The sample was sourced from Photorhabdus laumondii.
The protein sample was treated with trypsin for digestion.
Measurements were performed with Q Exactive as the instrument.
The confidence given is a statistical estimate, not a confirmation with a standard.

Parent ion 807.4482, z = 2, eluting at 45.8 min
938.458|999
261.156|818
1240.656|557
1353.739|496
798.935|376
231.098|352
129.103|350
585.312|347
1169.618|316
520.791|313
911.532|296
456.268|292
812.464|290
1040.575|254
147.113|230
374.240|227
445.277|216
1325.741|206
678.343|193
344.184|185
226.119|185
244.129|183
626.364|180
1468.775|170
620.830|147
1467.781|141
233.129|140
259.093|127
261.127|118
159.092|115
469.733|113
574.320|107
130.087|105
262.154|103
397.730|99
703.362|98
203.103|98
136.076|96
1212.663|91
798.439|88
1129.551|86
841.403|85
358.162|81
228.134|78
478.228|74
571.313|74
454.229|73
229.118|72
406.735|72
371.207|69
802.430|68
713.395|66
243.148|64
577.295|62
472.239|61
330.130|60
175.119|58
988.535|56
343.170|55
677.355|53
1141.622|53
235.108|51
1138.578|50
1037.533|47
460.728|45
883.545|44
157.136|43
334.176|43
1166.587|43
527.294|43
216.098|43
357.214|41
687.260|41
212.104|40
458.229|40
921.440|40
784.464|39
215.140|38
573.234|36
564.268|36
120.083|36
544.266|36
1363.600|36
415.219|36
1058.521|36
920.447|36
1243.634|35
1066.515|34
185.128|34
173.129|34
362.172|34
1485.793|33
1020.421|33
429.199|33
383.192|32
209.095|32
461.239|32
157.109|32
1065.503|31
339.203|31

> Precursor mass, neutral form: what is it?
1612.882 Da, found by subtracting 1.00728 from the m/z and multiplying the difference by 2.

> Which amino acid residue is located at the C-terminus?
Lysine (K)

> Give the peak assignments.
147.113 is y1 +K | 261.156 is y2 +N | 374.240 is y3 +I | 445.277 is y4 +A | 574.320 is y5 +E | 703.362 is y6 +E | 802.430 is y7 +V | 988.535 is y9 +SV | 343.170 is b3 +RGE | 527.294 is b5 +IA | 626.364 is b6 +V | 713.395 is b7 +S | 812.464 is b8 +V | 406.735 is b8^2 | 911.532 is b9 +V | 1040.575 is b10 +E | 520.791 is b10^2 | 1169.618 is b11 +E | 585.312 is b11^2 | 1240.656 is b12 +A | 620.830 is b12^2 | 1353.739 is b13 +I | 1467.781 is b14 +N | 129.103 is y1-H2O | 130.087 is y1-NH3 | 243.148 is y2-H2O | 244.129 is y2-NH3 | 571.313 is y11-NH3^2 | 397.730 is b8-H2O^2 | 784.464 is a8 | 883.545 is a9 | 1141.622 is a11 | 1212.663 is a12 | 1325.741 is a13 | 798.439 is parent-H2O^2 | 798.935 is parent-NH3^2 | 157.136 is internal-IA-CO | 185.128 is internal-IA | 228.134 is internal-IN | 229.118 is internal-VE | 231.098 is internal-EE-CO | 259.093 is internal-EE | 330.130 is internal-EEA | 357.214 is internal-AVSV | 358.162 is internal-VEE | 415.219 is internal-SVVE | 429.199 is internal-VEEA | 262.154 is y2 iso1 | 1468.775 is b14 iso1

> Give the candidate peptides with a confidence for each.
RGEIAVSVVEEAINK (0.99)